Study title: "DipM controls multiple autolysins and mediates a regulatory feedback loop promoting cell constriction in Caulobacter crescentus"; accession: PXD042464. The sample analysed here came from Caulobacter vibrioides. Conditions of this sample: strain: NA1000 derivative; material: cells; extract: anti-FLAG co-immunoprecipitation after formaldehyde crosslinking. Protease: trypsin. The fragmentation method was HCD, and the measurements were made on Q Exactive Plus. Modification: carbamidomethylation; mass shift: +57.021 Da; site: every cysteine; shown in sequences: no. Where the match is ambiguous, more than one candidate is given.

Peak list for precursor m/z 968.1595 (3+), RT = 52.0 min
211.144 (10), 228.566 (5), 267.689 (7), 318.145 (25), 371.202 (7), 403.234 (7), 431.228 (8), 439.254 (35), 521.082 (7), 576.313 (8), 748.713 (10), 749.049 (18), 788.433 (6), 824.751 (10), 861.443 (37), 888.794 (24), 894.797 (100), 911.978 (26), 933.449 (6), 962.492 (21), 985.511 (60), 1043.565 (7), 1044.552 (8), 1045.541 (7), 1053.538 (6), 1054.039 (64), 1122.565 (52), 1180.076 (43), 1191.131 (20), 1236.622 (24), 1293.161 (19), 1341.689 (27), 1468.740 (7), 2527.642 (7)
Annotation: 1043.565 y9 | 1468.740 y14 | 861.443 y16^2 | 911.978 y17^2 | 985.511 y18^2 | 1054.039 y19^2 | 1122.565 y20^2 | 1180.076 y21^2 | 1236.622 y22^2 | 1293.161 y23^2 | 1341.689 y24^2 | 894.797 y24^3 | 318.145 b3 | 431.228 b4 | 933.449 b8 | 1045.541 y19-NH3^2 | 403.234 a4 | 962.492 parent-NH3^3 | 211.144 internal-PL | 439.254 internal-PLLD | 576.313 internal-PLLDH
Peptide: GYPLLDHHFTPRPGAAETAFVYSISR
Confidence: 0.90
Modifications: none
Elemental formula: C134H196N36O37
Intensity explained: 81%
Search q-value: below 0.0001
From protein: Soluble lytic murein transglycosylase SdpA (sdpA, A0A0H3C7P1)
Location: 512-537